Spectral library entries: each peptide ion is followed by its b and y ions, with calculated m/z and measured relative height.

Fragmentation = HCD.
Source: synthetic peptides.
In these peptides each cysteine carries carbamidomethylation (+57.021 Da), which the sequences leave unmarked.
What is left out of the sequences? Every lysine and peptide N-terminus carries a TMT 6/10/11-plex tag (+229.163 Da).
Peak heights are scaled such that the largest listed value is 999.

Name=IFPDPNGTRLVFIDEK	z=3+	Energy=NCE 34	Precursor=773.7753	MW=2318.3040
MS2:
343.254[153] [b1] 376.276[42] [y1] 490.323[111] [b2] 505.318[153] [y2]
614.338[28] [b9(2+)] 620.345[28] [y3] 702.402[569] [b4] 733.429[28] [y4]
809.462[999] [y12(2+)] 880.498[28] [y5] 908.004[55] [b14(2+)] 915.502[42] [y14(2+)]
989.036[42] [y15(2+)]

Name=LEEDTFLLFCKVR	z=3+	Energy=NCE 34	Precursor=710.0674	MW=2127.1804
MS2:
175.119[430] [y1] 274.187[60] [y2] 316.226[30] [y3(2+)] 343.254[370] [b1]
396.242[40] [y4(2+)] 469.776[120] [y5(2+)] 472.297[180] [b2] 526.318[110] [y6(2+)]
582.860[80] [y7(2+)] 601.339[80] [b3] 631.445[30] [y3] 706.918[999] [y9(2+)]
716.366[480] [b4] 764.431[150] [y10(2+)] 791.476[90] [y4] 817.414[160] [b5]
828.953[150] [y11(2+)] 893.474[230] [y12(2+)] 938.544[150] [y5] 964.482[230] [b6]
977.542[250] [b12(2+)] 1051.628[90] [y6] 1077.567[160] [b7] 1164.712[30] [y7]
1190.651[60] [b8]

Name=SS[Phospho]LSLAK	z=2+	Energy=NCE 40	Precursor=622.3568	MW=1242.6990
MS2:
317.202[579] [b1] 376.276[999] [y1] 447.313[779] [y2] 484.201[110] [b2]
560.397[450] [y3] 647.429[659] [y4] 684.317[30] [b4] 760.513[450] [y5]

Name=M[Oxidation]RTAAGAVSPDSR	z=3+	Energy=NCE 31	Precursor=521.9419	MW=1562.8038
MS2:
175.119[30] [y1] 237.619[10] [y4(2+)] 262.151[999] [y2] 452.747[20] [b7(2+)]
474.231[30] [y4] 502.281[40] [b8(2+)] 545.797[70] [b9(2+)] 561.263[60] [y5]
594.310[20] [y12(2+)] 651.837[659] [b11(2+)] 660.331[30] [y6] 695.353[10] [b12(2+)]
788.390[30] [y8] 859.427[10] [y9] 930.464[20] [y10] 1003.556[10] [b8]
1031.512[10] [y11]

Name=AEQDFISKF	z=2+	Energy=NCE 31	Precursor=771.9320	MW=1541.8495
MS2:
301.207[260] [b1] 430.250[380] [b2] 523.344[160] [y2] 557.311[10] [y7(2+)]
558.308[180] [b3] 610.376[519] [y3] 673.335[999] [b4] 689.393[669] [b8(2+)]
723.460[220] [y4] 820.404[360] [b5] 870.529[739] [y5] 933.488[380] [b6]
985.556[190] [y6] 1020.520[120] [b7] 1113.614[220] [y7] 1242.657[220] [y8]

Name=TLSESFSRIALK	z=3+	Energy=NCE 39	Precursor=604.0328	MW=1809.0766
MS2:
245.184[30] [y2(2+)] 331.218[440] [b1] 337.244[10] [y4(2+)] 376.276[919] [y1]
415.295[70] [y5(2+)] 444.302[230] [b2] 458.811[90] [y6(2+)] 489.360[639] [y2]
531.334[180] [b3] 532.345[100] [y7(2+)] 560.397[999] [y3] 569.309[579] [b8(2+)]
575.861[969] [y8(2+)] 625.851[60] [b9(2+)] 640.382[70] [y9(2+)] 660.377[450] [b4]
661.369[210] [b10(2+)] 673.481[500] [y4] 683.898[250] [y10(2+)] 717.911[120] [b11(2+)]
740.440[320] [y11(2+)] 747.409[360] [b5] 894.477[130] [b6] 981.509[70] [b7]
1250.694[10] [b9] 1321.731[10] [b10]